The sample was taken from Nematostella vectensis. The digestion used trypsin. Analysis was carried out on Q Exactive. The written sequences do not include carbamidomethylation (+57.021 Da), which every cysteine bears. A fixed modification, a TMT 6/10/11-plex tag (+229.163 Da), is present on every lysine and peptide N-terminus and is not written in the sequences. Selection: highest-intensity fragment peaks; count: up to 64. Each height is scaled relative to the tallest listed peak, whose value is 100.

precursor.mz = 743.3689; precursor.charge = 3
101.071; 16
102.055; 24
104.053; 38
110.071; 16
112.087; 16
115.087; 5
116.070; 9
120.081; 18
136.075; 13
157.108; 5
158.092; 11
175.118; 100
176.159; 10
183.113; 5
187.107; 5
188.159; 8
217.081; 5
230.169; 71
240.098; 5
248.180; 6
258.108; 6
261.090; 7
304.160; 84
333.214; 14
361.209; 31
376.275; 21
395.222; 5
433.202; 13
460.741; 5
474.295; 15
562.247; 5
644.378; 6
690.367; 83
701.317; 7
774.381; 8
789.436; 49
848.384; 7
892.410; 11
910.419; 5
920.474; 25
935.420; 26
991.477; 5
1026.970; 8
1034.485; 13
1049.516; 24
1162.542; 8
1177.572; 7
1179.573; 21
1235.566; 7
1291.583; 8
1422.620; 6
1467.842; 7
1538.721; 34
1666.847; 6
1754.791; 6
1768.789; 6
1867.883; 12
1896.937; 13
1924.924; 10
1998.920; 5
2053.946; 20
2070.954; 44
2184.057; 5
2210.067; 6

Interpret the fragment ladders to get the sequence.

A neutral mass of 2227.085 Da follows from the precursor at m/z 743.3689 with charge 3+.

Reading the y ions from the C-terminus, with water plus a proton (19.018) as the start:
y1 175.118: +156.100 = R
y2 304.160: +129.042 = E
y3 433.202: +129.042 = E
y4 562.247: +129.045 = E
y? 1179.573: +617.326 = a gap, not read here
y? 1538.721: +359.148 = a gap, not read here
y? 1754.791: +216.070 = possibly D + T, or E + S (order not shown)
y? 1867.883: +113.092 = L/I
Remaining mass between the last y ion and MH+: 360.21 = M with the terminal +229.16

b series | from N-terminus | start H+ (1.007):
b1 361.209: +360.202 = M with the terminal +229.16
b2 474.295: +113.086 = L/I
b4 690.367: +216.072 = possibly D + T, or E + S (order not shown)
b5 789.436: +99.069 = V
b6 920.474: +131.038 = M
b7 1049.516: +129.042 = E
b8 1177.572: +128.056 = Q
b? 1666.847: +489.275 = a gap, not read here
b? 1924.924: +258.077 = possibly E + E
Between the last b ion and the whole peptide (MH+ - H2O): 285.16 = possibly E + R, or V + W (order not shown)

Putting the steps together: ML<gap 216.072>VMEQ<gap 489.275>EEER. This is not a full sequence. Read L as L or I.

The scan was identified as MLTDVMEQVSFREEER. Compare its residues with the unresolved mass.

216.072 = TD (calculated 216.075)
489.275 = VSFR (calculated 489.270)
The whole peptide comes to 2227.082 Da, against 2227.085 measured.

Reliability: 0.99
Annotation:
101.071 → imm Q
102.055 → imm E
104.053 → imm M
112.087 → imm R-NH3
120.081 → imm F
157.108 → y1-H2O
158.092 → y1-NH3
175.118 → y1
187.107 → internal VS
217.081 → internal TD
230.169 → cleaved tag
240.098 → internal EQ-H2O
258.108 → internal EQ
261.090 → internal ME
304.160 → y2
333.214 → a1
361.209 → b1
433.202 → y3
474.295 → b2
562.247 → y4
690.367 → b4
701.317 → y5-NH3
789.436 → b5
848.384 → y6-NH3
920.474 → b6
935.420 → y7-NH3
1034.485 → y8-NH3
1049.516 → b7
1162.542 → y9-NH3
1177.572 → b8
1179.573 → y9
1291.583 → y10-NH3
1422.620 → y11-NH3
1538.721 → y12
1666.847 → b12
1754.791 → y14
1867.883 → y15
1896.937 → a14
1924.924 → b14